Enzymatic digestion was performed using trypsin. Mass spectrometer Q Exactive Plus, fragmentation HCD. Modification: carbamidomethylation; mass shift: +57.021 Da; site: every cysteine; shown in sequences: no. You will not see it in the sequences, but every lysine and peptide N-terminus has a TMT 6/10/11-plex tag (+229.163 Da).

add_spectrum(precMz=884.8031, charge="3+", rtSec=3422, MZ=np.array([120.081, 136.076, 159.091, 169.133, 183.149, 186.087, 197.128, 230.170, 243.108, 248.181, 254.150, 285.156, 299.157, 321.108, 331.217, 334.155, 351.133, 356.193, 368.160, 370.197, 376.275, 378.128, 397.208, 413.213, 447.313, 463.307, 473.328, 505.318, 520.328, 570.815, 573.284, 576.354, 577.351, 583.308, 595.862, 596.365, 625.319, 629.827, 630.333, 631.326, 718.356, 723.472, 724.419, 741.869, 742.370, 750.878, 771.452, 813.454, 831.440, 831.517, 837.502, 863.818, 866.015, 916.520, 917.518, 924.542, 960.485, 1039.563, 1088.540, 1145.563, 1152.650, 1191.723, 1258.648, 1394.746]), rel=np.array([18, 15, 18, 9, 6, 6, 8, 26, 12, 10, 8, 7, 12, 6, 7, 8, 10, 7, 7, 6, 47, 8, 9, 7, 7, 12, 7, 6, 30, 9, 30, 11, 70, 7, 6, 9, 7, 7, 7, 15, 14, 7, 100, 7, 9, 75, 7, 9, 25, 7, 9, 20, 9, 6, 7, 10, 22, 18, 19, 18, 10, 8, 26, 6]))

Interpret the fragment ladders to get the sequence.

From precursor m/z 884.8031 and charge 3+, the neutral mass comes to 2651.387 Da.

y series, C-terminal residue first, counted from water plus a proton (19.018):
y1 376.275: +357.257 = K(+229.16)
y2 463.307: +87.032 = S
y3 520.328: +57.021 = G
y4 577.351: +57.023 = G
y5 724.419: +147.068 = F
y6 837.502: +113.083 = L/I
y7 924.542: +87.040 = S
y8 1039.563: +115.021 = D
y9 1152.650: +113.087 = L/I
y? 1394.746: +242.096 = possibly N + Q
Last y ion to MH+: 1257.65 = residues not identified by this step

We read the b series from the N-terminus, starting from a proton (1.007):
b? 631.326: +630.319 = residues not identified by this step
b? 718.356: +87.030 = S
b? 831.440: +113.084 = L/I
b? 960.485: +129.045 = E
b? 1088.540: +128.055 = Q
b? 1145.563: +57.023 = G
b? 1258.648: +113.085 = L/I

Putting the steps together: [630.319]SLEQGL[242.096]LDSLFGGSK. This is not a full sequence. Leu and Ile weigh the same, so both are written L.

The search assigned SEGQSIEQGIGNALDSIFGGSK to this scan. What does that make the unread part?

630.319: [+229.1629]-SEGQ, 630.318 by calculation
242.096: GNA, 242.102 by calculation
Peptide mass: 2651.381 Da (calculated).

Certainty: 0.99
Assigned peaks: 120.081: Imm-F, 186.087: int(GQ), 230.170: tag ion, 243.108: int(GNA), 285.156: int(IGN), 356.193: int(QGIG), 376.275: y1, 463.307: y2, 520.328: y3, 577.351: y4, 631.326: b4, 718.356: b5, 724.419: y5, 831.440: b6, 837.502: y6, 924.542: y7, 960.485: b7, 1039.563: y8, 1088.540: b8, 1145.563: b9, 1152.650: y9, 1258.648: b10, 1394.746: y12